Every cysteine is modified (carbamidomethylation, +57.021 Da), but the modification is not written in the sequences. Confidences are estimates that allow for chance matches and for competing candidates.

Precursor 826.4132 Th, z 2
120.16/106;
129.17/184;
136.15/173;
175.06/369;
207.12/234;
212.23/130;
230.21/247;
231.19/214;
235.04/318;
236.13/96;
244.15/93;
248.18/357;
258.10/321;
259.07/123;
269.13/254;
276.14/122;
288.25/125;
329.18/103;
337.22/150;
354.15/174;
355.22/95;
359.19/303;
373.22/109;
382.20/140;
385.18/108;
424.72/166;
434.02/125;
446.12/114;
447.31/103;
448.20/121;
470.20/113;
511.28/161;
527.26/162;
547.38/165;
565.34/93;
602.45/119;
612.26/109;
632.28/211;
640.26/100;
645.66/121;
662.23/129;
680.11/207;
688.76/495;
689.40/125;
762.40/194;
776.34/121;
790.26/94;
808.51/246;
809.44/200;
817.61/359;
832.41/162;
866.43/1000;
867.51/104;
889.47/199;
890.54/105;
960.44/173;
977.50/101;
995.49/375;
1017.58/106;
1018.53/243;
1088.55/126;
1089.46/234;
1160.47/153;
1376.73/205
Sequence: QFPNGIEPHGTDALR [99%]
PTMs: none
Elemental formula: C72H110N22O23
Monoisotopic mass: 1650.8114 Da
Error: +0.3 ppm
Order not fixed by the main ion series: N4-I6, G10-D12
Assigned peaks: 120.16 = imm F; 175.06 = y1; 248.18 = a2; 258.10 = b2-H2O; 276.14 = b2; 288.25 = y2; 359.19 = y3; 373.22 = b3; 385.18 = y7++; 470.20 = b4-NH3; 527.26 = b5-NH3; 632.28 = y6; 640.26 = b6-NH3; 688.76 = y13++; 762.40 = y14++; 817.61 = precursor-H2O++; 866.43 = y8; 867.51 = y8 M+1; 995.49 = y9; 1160.47 = b11-H2O; 1376.73 = y13

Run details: Sample organism: Salmonella phage SPN3US. The sample: material: cells; medium: M9CA medium with glucose. Proteolytic enzyme: trypsin. Which instrument? Orbitrap Fusion Lumos. Fragment tolerance: 0.5 m/z.